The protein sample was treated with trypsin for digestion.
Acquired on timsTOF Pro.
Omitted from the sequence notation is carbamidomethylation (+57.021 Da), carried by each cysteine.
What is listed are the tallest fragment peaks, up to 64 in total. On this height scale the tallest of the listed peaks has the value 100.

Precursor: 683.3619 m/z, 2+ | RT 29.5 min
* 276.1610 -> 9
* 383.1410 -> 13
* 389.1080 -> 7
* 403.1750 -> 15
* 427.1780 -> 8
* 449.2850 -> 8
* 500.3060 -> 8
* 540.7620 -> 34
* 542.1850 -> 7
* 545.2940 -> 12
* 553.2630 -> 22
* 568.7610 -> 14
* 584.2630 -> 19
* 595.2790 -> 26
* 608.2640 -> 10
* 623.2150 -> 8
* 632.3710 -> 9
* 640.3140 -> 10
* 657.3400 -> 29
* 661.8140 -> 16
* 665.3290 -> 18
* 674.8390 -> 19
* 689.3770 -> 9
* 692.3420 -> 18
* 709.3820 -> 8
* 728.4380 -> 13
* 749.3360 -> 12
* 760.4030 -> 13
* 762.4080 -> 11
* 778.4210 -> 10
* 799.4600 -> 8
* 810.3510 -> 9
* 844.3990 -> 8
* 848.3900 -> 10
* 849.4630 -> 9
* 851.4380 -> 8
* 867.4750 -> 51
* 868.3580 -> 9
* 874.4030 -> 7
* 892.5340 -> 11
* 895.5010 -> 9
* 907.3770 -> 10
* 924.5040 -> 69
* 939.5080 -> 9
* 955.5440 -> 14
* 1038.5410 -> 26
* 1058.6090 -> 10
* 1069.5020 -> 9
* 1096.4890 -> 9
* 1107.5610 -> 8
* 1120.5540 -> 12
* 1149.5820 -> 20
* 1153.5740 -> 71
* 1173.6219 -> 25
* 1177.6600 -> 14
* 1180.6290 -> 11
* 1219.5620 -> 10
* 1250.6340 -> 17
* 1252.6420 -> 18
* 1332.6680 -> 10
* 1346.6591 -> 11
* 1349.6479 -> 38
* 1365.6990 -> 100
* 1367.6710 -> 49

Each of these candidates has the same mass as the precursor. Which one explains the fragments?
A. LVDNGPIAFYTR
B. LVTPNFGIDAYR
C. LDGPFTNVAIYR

LVDNGPIAFYTR, choice A. For the b and y ions, the match counts are 7 for A, 2 for B and 1 for C.

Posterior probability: 99%
Explained peaks: 657.3400 -> y5 | 867.4750 -> y7 | 924.5040 -> y8 | 1038.5410 -> y9 | 1153.5740 -> y10 | 1252.6420 -> y11 | 709.3820 -> b7 | 640.3140 -> y5-NH3 | 849.4630 -> y7-H2O | 762.4080 -> b8-H2O | 1173.6219 -> b11-H2O